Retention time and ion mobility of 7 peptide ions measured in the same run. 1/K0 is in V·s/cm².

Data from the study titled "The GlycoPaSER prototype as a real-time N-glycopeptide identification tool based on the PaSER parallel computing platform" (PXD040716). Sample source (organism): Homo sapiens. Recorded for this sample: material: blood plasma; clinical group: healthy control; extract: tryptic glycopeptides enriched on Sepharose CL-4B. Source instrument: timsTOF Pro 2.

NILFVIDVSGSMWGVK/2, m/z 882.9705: 23.8 min, 1/K0 1.178
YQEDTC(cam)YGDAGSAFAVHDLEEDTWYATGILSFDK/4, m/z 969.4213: 22.7 min, 1/K0 1.143
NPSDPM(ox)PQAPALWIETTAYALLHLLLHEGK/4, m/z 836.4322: 28.1 min, 1/K0 1.072
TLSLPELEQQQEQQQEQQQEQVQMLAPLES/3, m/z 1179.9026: 19.3 min, 1/K0 1.057
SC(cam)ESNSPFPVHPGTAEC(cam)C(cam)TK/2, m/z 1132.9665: 11.3 min, 1/K0 1.148
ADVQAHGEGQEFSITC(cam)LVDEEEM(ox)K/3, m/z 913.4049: 16.8 min, 1/K0 0.970
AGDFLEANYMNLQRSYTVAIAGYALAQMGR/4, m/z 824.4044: 23.6 min, 1/K0 1.110